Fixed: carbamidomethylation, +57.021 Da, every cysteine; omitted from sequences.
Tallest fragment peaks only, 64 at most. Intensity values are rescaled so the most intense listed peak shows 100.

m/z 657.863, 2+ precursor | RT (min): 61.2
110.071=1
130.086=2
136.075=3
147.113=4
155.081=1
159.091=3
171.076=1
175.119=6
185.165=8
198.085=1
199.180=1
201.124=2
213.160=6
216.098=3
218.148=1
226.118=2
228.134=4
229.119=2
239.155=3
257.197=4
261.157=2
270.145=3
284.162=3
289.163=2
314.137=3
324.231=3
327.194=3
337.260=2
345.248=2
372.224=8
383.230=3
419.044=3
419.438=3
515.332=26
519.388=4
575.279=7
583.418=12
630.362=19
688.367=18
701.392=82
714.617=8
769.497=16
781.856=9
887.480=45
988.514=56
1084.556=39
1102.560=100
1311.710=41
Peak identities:
- y1 +R, 175.12
- y2 +N, 289.16
- y4 +II, 515.33
- y5 +D, 630.36
- y6 +A, 701.39
- y7 +W, 887.48
- y8 +T, 988.51
- y9 +N, 1102.56
- b2 +VL, 213.16
- y9-H2O, 1084.56
- a2, 185.17
- int(DI-CO), 201.12
- int(NT), 216.10
- int(LN), 228.13
- int(DI), 229.12
- Imm-W, 159.09
ID: VLNTWADIINR (confidence 99%)
Chemical formula: C59H95N17O17; Explained intensity: 70%; Cleavages seen: 8 of 10; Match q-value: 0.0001; Protein: Photosystem II protein D1 (psbA, P07753); Position in protein: 313-323; Taxon: Chlamydomonas reinhardtii; Observed mass: 1313.711 Da; Residues whose order the peaks leave open: V1-L2

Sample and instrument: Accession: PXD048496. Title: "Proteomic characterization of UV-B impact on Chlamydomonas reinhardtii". The sample was prepared from Chlamydomonas reinhardtii. Conditions of this sample: material: cells, membrane-enriched pellet; treatment: UV-B; time: 16 h; medium: High Salt Medium. Cleavage enzyme: trypsin. Note that the instrument was Q Exactive HF.